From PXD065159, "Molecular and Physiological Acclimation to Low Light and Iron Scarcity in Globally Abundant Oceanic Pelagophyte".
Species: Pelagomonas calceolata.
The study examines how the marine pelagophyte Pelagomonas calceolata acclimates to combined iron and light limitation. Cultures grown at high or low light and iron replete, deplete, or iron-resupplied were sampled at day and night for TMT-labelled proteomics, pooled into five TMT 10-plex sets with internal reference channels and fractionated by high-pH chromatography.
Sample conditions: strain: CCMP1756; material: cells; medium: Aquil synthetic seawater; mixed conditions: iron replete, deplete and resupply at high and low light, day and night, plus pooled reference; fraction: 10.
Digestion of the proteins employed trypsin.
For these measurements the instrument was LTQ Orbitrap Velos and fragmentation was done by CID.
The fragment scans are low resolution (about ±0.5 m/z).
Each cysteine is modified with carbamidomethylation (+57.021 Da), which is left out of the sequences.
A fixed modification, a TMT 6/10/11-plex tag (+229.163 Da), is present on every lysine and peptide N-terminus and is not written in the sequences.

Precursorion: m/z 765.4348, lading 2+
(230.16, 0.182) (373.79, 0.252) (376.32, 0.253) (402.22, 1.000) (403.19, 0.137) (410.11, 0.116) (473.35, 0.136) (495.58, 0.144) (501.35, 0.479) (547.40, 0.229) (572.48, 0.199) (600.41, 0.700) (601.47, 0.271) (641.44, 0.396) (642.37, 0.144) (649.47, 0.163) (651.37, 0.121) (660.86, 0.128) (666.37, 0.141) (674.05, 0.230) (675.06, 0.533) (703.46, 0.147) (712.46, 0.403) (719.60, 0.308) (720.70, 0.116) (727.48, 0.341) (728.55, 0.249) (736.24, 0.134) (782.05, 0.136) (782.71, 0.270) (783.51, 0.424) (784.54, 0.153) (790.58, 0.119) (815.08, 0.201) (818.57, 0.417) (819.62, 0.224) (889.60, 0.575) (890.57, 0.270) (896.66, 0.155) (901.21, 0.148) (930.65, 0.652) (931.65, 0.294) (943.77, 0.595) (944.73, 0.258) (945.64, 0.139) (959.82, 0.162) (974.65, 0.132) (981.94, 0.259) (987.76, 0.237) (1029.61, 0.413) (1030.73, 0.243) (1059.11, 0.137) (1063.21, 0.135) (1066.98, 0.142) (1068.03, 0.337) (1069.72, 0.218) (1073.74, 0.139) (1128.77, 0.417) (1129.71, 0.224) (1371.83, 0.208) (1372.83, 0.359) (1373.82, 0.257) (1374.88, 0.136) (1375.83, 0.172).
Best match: GDVVFAAPAIQGR
Chance of being right: 0.99
Not ruled out: none close
Elemental formula: C66[13C]4H113N18[15N]O19
Explained intensity: 48%
Cleavages seen: 6 of 12
Protein match: Cytochrome P450 (PECAL_3P26950, A0A8J2SKN8)
Protein positions: 390-402
Organism: Pelagomonas calceolata
Measured neutral mass: 1528.855 Da
Labelled peaks:
  641.44 y6
  712.46 y7 +A
  783.51 y8 +A
  930.65 y9 +F
  1029.61 y10 +V
  1128.77 y11 +V
  402.22 b2 +GD
  501.35 b3 +V
  600.41 b4 +V
  818.57 b6 +FA
  889.60 b7 +A
  572.48 a4
  473.35 y4 or a3
  403.19 b2 M+1
  601.47 b4 M+1
  642.37 y6 M+1
  784.54 y8 M+1
  819.62 b6 M+1
  890.57 b7 M+1
  931.65 y9 M+1
  1030.73 y10 M+1
  1129.71 y11 M+1